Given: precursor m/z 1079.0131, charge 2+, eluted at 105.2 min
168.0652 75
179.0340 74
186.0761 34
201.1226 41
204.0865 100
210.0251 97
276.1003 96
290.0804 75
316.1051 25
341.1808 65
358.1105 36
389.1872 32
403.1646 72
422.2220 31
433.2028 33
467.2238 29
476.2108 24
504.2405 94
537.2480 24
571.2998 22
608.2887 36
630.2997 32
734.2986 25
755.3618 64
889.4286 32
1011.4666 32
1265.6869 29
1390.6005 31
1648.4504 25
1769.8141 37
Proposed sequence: M[Oxidation]QLSQSLDNLQQFADSTSK
How sure: probable
Mods: oxidation on M1
Theoretical neutral mass: 2156.0056 Da
Precursor error: +2.8 ppm
Matched intensity: 24%
Bonds covered: 8 of 18
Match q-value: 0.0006
Precursor neutral mass: 2156.012 Da
Order not shown by the fragments: M1-Q2, Q5-L10, S16-K19
Interpreted peaks: {"b2": 276.1003, "b3": 389.1872, "y4": 422.2220, "b4": 476.2108, "y5": 537.2480, "y6": 608.2887, "y7": 755.3618, "y9": 1011.4666}

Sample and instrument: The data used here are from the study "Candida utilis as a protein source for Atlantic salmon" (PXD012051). Sample from Salmo salar. Atlantic salmon were fed a fishmeal control diet or diets with soybean meal and/or Candida utilis yeast to study distal intestine responses and plasma proteome changes. Plasma from four fish per diet (fishmeal, soybean meal, soybean meal plus 200 g/kg C. utilis, fishmeal plus 200 g/kg C. utilis) was sampled after 30 days of feeding and analysed by label-free proteomics. Plasma diluted to 40 µg protein, in-solution trypsin digestion, ZipTip C18 cleanup; nanoLC on 50 cm Acclaim PepMap C18 coupled to Q Exactive, DDA top-10 HCD, label-free MS1 quantification with MaxQuant. Sample conditions: material: blood plasma. Protein cleavage by trypsin. The data come from Q Exactive.